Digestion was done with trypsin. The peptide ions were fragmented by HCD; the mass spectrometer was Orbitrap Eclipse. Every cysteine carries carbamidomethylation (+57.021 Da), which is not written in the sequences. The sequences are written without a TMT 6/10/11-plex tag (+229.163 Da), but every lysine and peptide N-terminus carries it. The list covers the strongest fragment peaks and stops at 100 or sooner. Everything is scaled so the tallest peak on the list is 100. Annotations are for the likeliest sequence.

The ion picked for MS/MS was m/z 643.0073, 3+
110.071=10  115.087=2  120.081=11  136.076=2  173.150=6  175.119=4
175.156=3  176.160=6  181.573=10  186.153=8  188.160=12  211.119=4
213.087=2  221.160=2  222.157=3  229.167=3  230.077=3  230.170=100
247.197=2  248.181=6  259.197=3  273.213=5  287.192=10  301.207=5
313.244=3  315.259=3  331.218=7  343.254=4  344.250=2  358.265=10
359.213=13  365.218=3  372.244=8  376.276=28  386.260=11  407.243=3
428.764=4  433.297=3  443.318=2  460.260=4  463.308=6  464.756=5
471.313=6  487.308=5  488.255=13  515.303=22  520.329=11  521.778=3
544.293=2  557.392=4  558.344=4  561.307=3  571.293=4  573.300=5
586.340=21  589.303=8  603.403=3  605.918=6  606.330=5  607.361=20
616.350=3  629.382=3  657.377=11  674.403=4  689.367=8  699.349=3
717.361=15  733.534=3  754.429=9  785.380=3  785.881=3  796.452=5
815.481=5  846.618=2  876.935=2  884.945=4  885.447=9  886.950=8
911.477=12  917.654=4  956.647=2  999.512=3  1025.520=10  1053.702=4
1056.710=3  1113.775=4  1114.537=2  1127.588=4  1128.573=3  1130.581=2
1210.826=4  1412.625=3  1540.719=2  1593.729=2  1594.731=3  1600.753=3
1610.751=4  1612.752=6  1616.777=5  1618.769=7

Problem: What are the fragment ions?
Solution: 376.276 is y1 +K | 463.308 is y2 +S | 520.329 is y3 +G | 607.361 is y4 +S | 754.429 is y5 +F | 999.512 is y7 +NM | 1114.537 is y8 +D | 287.192 is b1 +G | 386.260 is b2 +V | 515.303 is b3 +E | 586.340 is b4 +A | 657.377 is b5 +A | 407.243 is b6²⁺ +R | 464.756 is b7²⁺ +D | 521.778 is b8²⁺ +N | 796.452 is b6-NH3 | 911.477 is b7-NH3 | 1025.520 is b8-NH3 | 259.197 is a1 | 358.265 is a2 | 487.308 is a3 | 558.344 is a4 | 629.382 is a5 | 120.081 is immonium F | 230.170 is whole tag

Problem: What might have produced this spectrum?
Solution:
  GVEAARDNMFSGSK | confident, 99%
Looks chimeric with: EETQPPVALKK (3+, m/z 643.07): 488.255 is b2 | 589.303 is b3 | 717.361 is b4 | 733.534 is y2 | 846.618 is y3 | 917.654 is y4 | 1113.775 is y6 | 1210.826 is y7